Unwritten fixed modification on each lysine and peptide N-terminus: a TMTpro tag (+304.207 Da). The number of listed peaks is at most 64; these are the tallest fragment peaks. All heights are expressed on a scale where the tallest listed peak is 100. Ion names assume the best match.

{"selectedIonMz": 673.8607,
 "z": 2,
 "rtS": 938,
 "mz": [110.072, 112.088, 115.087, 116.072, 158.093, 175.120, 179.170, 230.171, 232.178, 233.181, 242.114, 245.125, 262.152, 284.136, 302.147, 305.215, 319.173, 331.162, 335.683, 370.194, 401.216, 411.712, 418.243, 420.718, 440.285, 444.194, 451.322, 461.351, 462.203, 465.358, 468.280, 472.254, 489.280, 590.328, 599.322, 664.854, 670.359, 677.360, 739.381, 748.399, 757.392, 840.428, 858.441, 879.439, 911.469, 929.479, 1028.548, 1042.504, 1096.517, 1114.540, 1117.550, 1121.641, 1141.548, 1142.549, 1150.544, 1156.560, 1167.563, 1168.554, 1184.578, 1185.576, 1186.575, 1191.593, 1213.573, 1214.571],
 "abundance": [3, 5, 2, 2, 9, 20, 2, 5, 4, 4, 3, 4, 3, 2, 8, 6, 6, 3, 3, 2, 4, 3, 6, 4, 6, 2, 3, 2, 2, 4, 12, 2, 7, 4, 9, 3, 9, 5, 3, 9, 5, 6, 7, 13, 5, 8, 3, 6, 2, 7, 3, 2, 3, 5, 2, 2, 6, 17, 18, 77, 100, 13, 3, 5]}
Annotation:
175.120,y_1
262.152,y_2
319.173,y_3
418.243,y_4
489.280,y_5
590.328,y_6
677.360,y_7
748.399,y_8
879.439,y_9
468.280,b_1
599.322,b_2
670.359,b_3
757.392,b_4
858.441,b_5
929.479,b_6
1028.548,b_7
158.093,y_1-17
245.125,y_2-17
302.147,y_3-17
401.216,y_4-17
472.254,y_5-17
739.381,b_4-18
840.428,b_5-18
911.469,b_6-18
440.285,a_1
664.854,p-18(2+)
331.162,int ASTA
112.088,imm R-17
305.215,cleaved tag
Leading candidate: YMASTAVGSR (0.99)
Elemental formula: C51[13C]7H96N14[15N]2O18S; Theoretical neutral mass: 1345.6985 Da; Precursor error: +6.2 ppm; Explained intensity: 37%; Cleavages seen: 9 of 9; Protein: Supervillin (Svil, Q8K4L3); Protein's organism: Mus musculus

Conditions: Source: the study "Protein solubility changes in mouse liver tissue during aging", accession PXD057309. This one is from Mus musculus. Liver fractions run on short gels, in-gel trypsin digestion, TMT 18-plex labelling, pooled, basic pH reverse-phase offline fractionation, nano C18 acidic LC-MS/MS (90 min) in data-dependent HCD mode. Sample conditions: run type: fraction series; material: liver; fraction: 40. Digestion enzyme: trypsin. Instrument: Orbitrap Exploris 480 (fragmentation by HCD).